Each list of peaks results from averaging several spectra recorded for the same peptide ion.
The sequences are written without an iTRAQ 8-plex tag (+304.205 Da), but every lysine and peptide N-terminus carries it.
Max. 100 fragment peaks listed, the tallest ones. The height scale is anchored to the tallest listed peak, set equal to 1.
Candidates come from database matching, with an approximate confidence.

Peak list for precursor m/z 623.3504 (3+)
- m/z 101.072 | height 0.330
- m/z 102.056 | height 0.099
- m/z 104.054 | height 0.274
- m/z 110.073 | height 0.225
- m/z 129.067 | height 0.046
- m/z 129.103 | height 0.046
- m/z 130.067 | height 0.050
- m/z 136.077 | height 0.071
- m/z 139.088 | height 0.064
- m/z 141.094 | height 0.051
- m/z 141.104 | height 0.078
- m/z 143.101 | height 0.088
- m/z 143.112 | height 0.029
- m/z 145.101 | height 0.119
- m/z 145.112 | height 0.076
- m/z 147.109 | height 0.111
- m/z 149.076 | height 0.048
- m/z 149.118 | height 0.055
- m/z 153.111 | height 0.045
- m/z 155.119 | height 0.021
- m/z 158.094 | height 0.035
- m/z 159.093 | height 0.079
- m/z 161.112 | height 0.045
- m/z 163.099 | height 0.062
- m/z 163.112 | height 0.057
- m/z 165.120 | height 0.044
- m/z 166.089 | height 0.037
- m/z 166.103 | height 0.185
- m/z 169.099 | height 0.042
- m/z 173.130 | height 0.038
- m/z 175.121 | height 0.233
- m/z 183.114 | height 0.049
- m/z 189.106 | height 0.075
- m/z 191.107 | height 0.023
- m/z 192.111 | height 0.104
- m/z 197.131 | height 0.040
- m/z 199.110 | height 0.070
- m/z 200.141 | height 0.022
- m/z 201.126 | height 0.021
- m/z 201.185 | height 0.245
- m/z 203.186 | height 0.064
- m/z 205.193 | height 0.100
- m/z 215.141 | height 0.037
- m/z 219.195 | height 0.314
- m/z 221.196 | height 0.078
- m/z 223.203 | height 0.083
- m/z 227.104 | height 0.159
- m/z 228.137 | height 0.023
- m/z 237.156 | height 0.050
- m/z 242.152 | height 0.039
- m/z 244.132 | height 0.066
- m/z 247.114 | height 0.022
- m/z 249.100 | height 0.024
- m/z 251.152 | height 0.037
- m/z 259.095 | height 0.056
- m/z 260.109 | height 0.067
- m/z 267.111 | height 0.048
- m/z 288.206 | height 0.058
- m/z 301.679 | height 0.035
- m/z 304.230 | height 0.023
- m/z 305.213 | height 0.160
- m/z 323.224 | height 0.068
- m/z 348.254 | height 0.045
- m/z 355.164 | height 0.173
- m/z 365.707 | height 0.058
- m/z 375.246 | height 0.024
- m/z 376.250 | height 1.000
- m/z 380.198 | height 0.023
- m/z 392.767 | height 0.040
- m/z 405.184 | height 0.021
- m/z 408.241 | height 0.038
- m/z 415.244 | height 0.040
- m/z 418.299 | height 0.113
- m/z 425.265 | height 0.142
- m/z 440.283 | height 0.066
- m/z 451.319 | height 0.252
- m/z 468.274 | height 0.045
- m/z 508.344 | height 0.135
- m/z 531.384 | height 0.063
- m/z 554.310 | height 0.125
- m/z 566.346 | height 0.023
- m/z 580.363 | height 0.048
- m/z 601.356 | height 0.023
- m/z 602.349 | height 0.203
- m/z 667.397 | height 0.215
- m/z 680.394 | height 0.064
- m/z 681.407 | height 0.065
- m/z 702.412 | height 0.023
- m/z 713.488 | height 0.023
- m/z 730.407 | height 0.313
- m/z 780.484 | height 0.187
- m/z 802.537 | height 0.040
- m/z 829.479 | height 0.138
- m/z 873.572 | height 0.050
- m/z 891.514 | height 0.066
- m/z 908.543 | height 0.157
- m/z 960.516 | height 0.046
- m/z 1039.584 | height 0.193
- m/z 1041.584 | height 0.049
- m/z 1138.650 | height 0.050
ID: APEQVMQLIEHLR
Chance of being right: 0.99
Modifications: only the fixed ones
Elemental formula: C75[13C]7H138N23[15N]O23S
Theoretical neutral mass: 1867.0293 Da
Explained intensity: 48%
Cleavages seen: 11 of 12
Organism: Escherichia coli
Stretches of unproven order: P2-E3
Ion assignments:
376.250 b_1
101.072 immonium Q
730.407 b_4
104.054 immonium M
175.121 y_1
110.073 immonium H
667.397 y_5
602.349 b_3
1039.584 y_8
780.484 y_6
355.164 int PEQ
305.213 intact tag
908.543 y_7
425.265 y_3
829.479 b_5
554.310 y_4
102.056 immonium E
891.514 y_7-NH3
288.206 y_2
1138.650 y_9
960.516 b_6
348.254 a_1
408.241 y_3-NH3
158.094 y_1-NH3
380.198 int IEH
702.412 a_4

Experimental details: This sample is of Escherichia coli origin. The peptide ions were fragmented by HCD.